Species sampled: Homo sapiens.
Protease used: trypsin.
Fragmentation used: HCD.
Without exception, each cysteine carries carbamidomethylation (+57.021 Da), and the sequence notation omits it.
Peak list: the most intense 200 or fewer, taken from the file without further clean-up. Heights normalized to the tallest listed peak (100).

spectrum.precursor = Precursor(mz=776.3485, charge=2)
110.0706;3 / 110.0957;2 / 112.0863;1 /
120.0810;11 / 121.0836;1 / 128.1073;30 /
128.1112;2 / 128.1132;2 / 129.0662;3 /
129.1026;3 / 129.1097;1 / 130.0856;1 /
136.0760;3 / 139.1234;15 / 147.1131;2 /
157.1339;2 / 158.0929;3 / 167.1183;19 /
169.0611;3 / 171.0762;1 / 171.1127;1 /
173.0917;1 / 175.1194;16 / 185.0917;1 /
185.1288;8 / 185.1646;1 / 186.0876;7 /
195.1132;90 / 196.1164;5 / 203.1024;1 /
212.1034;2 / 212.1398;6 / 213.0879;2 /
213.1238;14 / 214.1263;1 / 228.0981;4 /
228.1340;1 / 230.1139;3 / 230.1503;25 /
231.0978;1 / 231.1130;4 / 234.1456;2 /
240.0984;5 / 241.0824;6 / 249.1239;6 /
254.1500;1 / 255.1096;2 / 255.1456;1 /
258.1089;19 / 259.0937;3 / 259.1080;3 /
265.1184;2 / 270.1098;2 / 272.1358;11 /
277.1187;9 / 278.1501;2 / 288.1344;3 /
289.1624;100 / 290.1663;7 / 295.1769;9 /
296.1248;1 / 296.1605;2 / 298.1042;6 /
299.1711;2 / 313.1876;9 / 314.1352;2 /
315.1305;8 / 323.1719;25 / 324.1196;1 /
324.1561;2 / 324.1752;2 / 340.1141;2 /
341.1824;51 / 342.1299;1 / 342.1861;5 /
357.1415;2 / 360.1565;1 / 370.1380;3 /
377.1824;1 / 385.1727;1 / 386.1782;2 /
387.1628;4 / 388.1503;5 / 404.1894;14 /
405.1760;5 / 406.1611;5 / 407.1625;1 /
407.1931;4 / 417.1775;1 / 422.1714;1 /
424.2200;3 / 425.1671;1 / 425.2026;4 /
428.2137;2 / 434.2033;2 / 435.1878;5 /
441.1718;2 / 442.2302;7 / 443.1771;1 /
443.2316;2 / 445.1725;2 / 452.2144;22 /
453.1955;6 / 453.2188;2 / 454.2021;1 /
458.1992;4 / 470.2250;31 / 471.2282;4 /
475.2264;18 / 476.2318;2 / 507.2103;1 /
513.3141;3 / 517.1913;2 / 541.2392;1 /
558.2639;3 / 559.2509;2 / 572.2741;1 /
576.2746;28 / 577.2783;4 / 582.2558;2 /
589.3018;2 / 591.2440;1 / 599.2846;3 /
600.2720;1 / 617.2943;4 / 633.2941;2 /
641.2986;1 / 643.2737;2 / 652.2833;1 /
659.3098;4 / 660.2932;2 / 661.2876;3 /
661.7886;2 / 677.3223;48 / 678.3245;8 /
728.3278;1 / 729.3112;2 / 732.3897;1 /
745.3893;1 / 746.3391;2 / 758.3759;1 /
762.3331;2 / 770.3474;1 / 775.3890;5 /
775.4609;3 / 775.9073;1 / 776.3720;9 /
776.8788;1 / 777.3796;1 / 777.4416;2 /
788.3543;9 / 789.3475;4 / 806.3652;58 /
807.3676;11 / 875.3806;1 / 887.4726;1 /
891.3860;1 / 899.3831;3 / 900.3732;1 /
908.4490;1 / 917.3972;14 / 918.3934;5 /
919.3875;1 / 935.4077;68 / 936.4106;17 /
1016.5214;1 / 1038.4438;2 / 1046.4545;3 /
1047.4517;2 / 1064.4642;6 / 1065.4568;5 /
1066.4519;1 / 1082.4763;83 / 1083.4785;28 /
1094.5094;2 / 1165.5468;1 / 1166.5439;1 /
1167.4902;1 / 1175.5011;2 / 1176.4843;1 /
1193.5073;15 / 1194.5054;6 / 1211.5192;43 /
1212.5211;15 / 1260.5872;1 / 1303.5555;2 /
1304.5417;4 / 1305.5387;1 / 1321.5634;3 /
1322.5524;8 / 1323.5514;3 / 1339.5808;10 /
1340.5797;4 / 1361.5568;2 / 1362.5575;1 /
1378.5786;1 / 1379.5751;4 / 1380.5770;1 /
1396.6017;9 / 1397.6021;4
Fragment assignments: y1 +R at 175.1194, y2 +N at 289.1624, y3 +D at 404.1894, y4 +A at 475.2264, y5 +T at 576.2746, y6 +T at 677.3223, y7 +E at 806.3652, y8 +E at 935.4077, y9 +F at 1082.4763, y10 +E at 1211.5192, y11 +Q at 1339.5808, y12 +G at 1396.6017, b2 +(+42.01)-LG at 213.1238, b3 +Q at 341.1824, b4 +E at 470.2250, b5 +F at 617.2943, b6 +E at 746.3391, b7 +E at 875.3806, y1-NH3 at 158.0929, y2-NH3 at 272.1358, y3-H2O at 386.1782, y3-NH3 at 387.1628, y4-NH3 at 458.1992, y5-H2O at 558.2639, y5-NH3 at 559.2509, y6-H2O at 659.3098, y6-NH3 at 660.2932, y7-H2O at 788.3543, y8-H2O at 917.3972, y9-H2O at 1064.4642, y10-H2O at 1193.5073, y11-H2O at 1321.5634, y11-NH3 at 1322.5524, y11-H2O(2+) at 661.2876, y12-H2O at 1378.5786, y12-NH3 at 1379.5751, b2-H2O at 195.1132, b3-H2O at 323.1719, b3-NH3 at 324.1561, b4-H2O at 452.2144, b4-NH3 at 453.1955, b5-H2O at 599.2846, b5-NH3 at 600.2720, b6-H2O at 728.3278, b6-NH3 at 729.3112, a1 at 128.1073, a2 at 185.1288, a3 at 313.1876, a4 at 442.2302, a5 at 589.3018, int. TA at 173.0917, int. TT-H2O at 185.0917, int. GQ at 186.0876, int. TT at 203.1024, int. ET-H2O at 213.0879, int. QE-CO at 230.1139, int. ET at 231.0978, int. QE-H2O at 240.0984, int. EE-H2O at 241.0824, int. EF-CO at 249.1239, int. QE at 258.1089, int. EE at 259.0937, int. EF-H2O at 259.1080, int. EF at 277.1187, int. GQE at 315.1305, int. EFE-H2O at 388.1503, int. QEF at 405.1760, int. EFE at 406.1611, int. FEET at 507.2103, Imm-R-NH3 at 112.0863, Imm-F at 120.0810, Imm-F M+1 at 121.0836, b2-H2O M+1 at 196.1164, b2 M+1 at 214.1263, y2 M+1 at 290.1663, b3-H2O M+1 at 324.1752, b3 M+1 at 342.1861, int. EFE M+1 at 407.1625, a4 M+1 at 443.2316, b4-H2O M+1 at 453.2188, b4-NH3 M+1 at 454.2021, b4 M+1 at 471.2282, y4 M+1 at 476.2318, y5 M+1 at 577.2783, y11-H2O(2+) M+1 at 661.7886, y6 M+1 at 678.3245, y7 M+1 at 807.3676, y8-H2O M+1 at 918.3934, y8 M+1 at 936.4106, y9 M+1 at 1083.4785, y10-H2O M+1 at 1194.5054, y10 M+1 at 1212.5211, y11-NH3 M+1 at 1323.5514, y11 M+1 at 1340.5797, y12-NH3 M+1 at 1380.5770, y12 M+1 at 1397.6021
Proposed sequence: (+42.01)-LGQEFEETTADNR
Estimated probability: 99%
Modifications: acetylation on the N-terminus | Precursor error: -1.6 ppm | Intensity explained: 81% | Source protein: Myelin P2 protein (PMP2, P02689) | Protein positions: 67-79 | Organism: Homo sapiens